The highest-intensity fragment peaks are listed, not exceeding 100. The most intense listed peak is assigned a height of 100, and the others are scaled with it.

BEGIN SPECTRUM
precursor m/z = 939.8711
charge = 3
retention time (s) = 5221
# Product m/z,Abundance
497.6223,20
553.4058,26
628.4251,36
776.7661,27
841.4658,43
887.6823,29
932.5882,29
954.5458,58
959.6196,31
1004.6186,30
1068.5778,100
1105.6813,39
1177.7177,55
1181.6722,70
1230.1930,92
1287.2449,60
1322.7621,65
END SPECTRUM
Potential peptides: {"AVGVTHYLLGGIATTWAFFLARIIAVG": "very likely, 90%"}
Modified residues: none
Chemical formula: C136H209N33O32
Calculated monoisotopic mass: 2816.5741 Da
Mass error: +6.1 ppm
Explained intensity: 67%
Bond coverage: 8 of 26
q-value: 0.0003
Observed mass: 2816.591 Da
Order not shown by the fragments: A1-L8, A13-W16, A17-F18, F19-A21, R22-I23, I24-G27
Fragment matches:
y6: 628.43
y9: 959.62
y11: 1177.72
b8: 841.47
b9: 954.55
b11: 1068.58
b12: 1181.67
b23^2: 1230.19
y24-NH3^2: 1287.24

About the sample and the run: Organism of origin: Arabidopsis thaliana. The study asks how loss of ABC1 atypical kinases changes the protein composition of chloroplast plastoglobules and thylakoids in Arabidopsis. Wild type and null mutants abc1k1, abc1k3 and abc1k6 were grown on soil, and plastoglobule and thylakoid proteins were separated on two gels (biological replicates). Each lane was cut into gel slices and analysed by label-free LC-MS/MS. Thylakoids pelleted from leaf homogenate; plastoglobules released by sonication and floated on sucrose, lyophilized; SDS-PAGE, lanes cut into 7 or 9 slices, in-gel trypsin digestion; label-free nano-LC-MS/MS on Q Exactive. Experimental condition: strain: Col-0; time: 2.5 weeks growth; medium: soil, 16 hour photoperiod. The protein sample was treated with trypsin for digestion. These spectra were measured on Q Exactive.